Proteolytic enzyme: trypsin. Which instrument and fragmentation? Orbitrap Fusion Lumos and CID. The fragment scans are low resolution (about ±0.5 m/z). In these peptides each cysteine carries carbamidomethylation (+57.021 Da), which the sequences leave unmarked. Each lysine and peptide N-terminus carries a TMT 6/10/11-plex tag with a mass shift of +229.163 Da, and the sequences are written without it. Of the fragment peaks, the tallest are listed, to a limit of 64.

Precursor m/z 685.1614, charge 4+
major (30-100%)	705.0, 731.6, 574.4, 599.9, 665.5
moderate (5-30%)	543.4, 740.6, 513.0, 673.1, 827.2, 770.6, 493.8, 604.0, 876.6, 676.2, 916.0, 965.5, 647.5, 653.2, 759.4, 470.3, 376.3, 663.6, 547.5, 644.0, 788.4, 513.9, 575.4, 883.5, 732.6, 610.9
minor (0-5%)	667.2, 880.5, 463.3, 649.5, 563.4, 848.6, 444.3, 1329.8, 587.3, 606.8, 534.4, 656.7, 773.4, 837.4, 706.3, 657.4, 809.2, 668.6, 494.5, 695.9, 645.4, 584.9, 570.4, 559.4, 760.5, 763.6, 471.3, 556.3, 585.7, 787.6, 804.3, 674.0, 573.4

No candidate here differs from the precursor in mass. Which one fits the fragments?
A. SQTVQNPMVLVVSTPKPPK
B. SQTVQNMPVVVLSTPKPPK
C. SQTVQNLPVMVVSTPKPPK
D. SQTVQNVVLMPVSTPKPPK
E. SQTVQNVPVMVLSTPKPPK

Option: D; peptide: SQTVQNVVLMPVSTPKPPK. b and y ions matched in the spectrum: 12 for A, 10 for B, 12 for C, 17 for D and 11 for E.

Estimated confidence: 0.99
Fragment annotation:
376.3,y1 +K
570.4,y3 +PP
513.0,y5++ +PK
563.4,y6++ +T
705.0,y9++ +PVS
470.3,y9+++
770.6,y10++ +M
827.2,y11++ +L
876.6,y12++ +V
731.6,y16+++
645.4,b4
773.4,b5 +Q
493.8,b7++ +NV
543.4,b8++ +V
599.9,b9++ +L
1329.8,b10 +M
665.5,b10++
763.6,b12++ +PV
759.4,y17-H2O+++